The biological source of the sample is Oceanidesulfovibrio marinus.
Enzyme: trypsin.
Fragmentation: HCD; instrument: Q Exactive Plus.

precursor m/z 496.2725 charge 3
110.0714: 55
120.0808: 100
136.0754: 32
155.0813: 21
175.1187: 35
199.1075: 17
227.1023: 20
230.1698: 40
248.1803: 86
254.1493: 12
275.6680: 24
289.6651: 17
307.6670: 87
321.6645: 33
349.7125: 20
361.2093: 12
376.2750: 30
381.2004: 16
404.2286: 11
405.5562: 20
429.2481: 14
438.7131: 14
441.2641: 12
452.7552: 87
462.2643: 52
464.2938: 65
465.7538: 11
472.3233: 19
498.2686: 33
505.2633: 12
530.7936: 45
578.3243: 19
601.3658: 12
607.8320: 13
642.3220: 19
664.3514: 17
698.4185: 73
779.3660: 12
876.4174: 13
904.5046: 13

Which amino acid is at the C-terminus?
R, arginine.

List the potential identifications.
[+229.1629]-M[+15.9949]QHFPEIIAR
Posterior probability: 0.99

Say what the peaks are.
imm F at 120.0808, y6 at 698.4185, imm H at 110.0714, tag ion at 230.1698, y1 at 175.1187, b3 2+ at 321.6645, y6 2+ at 349.7125, b3 at 642.3220, b3-CH4SO at 578.3243, y4 at 472.3233, y5 at 601.3658, b2 at 505.2633, b2-CH4SO at 441.2641

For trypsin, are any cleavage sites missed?
Missed sites: 0.

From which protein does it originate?
DNA-binding protein (E8L03_11890, A0ABX6NHQ1), residues 1 to 10; number of other genes with the same peptide: 1.